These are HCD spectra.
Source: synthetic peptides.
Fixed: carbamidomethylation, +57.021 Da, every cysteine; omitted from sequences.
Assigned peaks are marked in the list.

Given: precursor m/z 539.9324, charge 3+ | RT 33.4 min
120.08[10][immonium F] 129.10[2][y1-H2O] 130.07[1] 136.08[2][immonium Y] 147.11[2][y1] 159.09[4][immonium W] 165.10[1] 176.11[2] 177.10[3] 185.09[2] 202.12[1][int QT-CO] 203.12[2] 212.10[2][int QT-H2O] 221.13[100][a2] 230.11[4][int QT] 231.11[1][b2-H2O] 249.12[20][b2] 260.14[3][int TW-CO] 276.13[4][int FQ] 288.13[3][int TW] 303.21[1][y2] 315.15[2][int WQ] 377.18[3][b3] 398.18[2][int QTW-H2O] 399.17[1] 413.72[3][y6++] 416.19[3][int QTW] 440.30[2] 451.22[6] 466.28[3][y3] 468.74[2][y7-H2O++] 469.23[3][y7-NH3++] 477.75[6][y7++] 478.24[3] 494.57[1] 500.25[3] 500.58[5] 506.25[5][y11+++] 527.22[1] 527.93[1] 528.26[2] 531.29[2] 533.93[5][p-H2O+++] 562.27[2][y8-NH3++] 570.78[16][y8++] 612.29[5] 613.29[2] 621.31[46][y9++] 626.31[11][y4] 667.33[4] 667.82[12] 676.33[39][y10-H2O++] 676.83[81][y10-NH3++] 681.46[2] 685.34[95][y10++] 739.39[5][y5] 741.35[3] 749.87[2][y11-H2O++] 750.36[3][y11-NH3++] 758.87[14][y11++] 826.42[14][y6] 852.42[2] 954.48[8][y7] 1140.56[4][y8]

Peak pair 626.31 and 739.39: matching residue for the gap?
The gap comes to 113.08. The residue that fits is leucine or isoleucine (L/I), residue mass 113.08.

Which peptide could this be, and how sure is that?
TFQTWQSLCYRK
Probability: 0.99
Alternative assignments: none